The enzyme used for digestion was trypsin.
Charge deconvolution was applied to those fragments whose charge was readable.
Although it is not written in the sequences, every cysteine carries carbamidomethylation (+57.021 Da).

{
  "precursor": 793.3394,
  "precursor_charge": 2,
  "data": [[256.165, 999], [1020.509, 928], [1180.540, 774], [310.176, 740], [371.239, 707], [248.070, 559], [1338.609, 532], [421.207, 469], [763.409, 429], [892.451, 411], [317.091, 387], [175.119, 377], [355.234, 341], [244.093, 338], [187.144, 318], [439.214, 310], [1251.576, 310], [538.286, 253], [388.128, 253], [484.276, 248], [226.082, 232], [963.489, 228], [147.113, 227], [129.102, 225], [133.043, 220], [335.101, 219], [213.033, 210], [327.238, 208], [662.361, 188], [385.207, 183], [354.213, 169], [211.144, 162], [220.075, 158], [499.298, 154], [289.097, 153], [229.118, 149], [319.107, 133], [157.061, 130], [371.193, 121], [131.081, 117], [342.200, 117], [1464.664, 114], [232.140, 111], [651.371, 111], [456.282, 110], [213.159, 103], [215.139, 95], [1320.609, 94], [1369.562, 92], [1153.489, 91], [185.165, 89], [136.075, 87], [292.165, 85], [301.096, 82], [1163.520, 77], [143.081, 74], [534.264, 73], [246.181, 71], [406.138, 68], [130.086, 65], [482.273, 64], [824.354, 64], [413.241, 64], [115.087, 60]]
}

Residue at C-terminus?
Arginine, R.

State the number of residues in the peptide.
14 residues in total.

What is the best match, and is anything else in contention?
SCSACGAETYQPVR (very strong, 99%)

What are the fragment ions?
y9 = 1020.509; y10 = 1180.540; y3 = 371.239; b2 = 248.070; y12 = 1338.609; y6 = 763.409; y7 = 892.451; b3-H2O = 317.091; y1 = 175.119; y11 = 1251.576; b4-H2O = 388.128; y8 = 963.489; Imm-C(cam) = 133.043; b3 = 335.101; y5 = 662.361; y3-NH3 = 354.213; a2 = 220.075; y4 = 499.298; internal ACG = 289.097; internal CSA = 319.107; y12-H2O = 1320.609; Imm-Y = 136.075; internal CSA-H2O = 301.096; y10-NH3 = 1163.520; b4 = 406.138; y4-NH3 = 482.273